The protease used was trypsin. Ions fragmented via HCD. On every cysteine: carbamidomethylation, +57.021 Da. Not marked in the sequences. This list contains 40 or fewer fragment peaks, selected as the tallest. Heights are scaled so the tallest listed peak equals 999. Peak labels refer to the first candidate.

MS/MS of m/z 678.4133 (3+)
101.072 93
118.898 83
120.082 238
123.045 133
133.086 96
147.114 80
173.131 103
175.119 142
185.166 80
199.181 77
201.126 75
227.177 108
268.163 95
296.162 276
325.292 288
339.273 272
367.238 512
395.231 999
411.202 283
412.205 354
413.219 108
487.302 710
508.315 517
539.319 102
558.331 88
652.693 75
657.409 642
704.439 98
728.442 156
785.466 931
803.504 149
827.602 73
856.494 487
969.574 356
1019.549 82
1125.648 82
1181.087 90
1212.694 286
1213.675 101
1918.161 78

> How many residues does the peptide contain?
Length: 22 residues.

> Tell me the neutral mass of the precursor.
Multiplying (m/z − 1.00728) by 3 gives a neutral mass of 2032.218 Da.

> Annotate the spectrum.
y1 at 175.119, y5 at 487.302, y7 at 657.409, y8 at 728.442, y9 at 785.466, y10 at 856.494, y11 at 969.574, y14 at 1212.694, b3 at 296.162, b4 at 395.231, b5 at 508.315, b7-H2O at 704.439, b8-H2O at 803.504, a3 at 268.163, a4 at 367.238, internal-TV-CO at 173.131, internal-LL-CO at 199.181, internal-TV at 201.126, internal-LL at 227.177, immonium Q at 101.072

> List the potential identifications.
(-17.03)-QALVLLTVSGVLAGAGLGAALR
Reliability: 99%

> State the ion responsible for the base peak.
The ion b4 accounts for m/z 395.231: the first 4 residues (QALV), charge 1+.

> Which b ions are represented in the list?
b3, b4 and b5.

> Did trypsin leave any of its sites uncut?
No site was missed.

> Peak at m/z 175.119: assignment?
The ion observed at m/z 175.119 is y1. It represents the last residue (R), charge 1+.